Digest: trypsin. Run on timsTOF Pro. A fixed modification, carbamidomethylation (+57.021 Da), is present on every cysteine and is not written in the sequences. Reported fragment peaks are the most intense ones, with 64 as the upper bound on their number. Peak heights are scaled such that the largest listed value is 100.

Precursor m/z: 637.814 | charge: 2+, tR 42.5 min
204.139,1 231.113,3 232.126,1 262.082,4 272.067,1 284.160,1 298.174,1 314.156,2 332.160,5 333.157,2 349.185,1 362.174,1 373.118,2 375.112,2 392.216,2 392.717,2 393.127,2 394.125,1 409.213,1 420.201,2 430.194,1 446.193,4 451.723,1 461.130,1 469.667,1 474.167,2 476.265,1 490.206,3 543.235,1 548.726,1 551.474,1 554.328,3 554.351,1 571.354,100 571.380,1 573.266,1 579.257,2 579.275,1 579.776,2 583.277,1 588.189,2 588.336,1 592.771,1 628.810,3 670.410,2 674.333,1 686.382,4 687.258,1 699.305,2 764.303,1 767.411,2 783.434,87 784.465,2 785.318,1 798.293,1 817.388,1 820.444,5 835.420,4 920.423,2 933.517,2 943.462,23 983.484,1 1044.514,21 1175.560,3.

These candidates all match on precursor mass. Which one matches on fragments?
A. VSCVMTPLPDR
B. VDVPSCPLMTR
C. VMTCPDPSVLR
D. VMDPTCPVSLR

Which one? C, VMTCPDPSVLR. b and y ions that find a matching peak: 1 for A, 1 for B, 9 for C and 4 for D.

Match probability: 99%
Peak annotations: b2 = 231.113, int PSV = 284.160, b3-H2O = 314.156, b3 = 332.160, int CPD = 373.118, int MTC-H2O = 375.112, y7 2+ = 392.216, int MTC = 393.127, int TCPD = 474.167, y5-NH3 = 554.328, y5 = 571.354, y10-H2O 2+ = 579.275, parent-H2O 2+ = 628.810, y6 = 686.382, y7 = 783.434, y8 = 943.462, y9 = 1044.514, y10 = 1175.560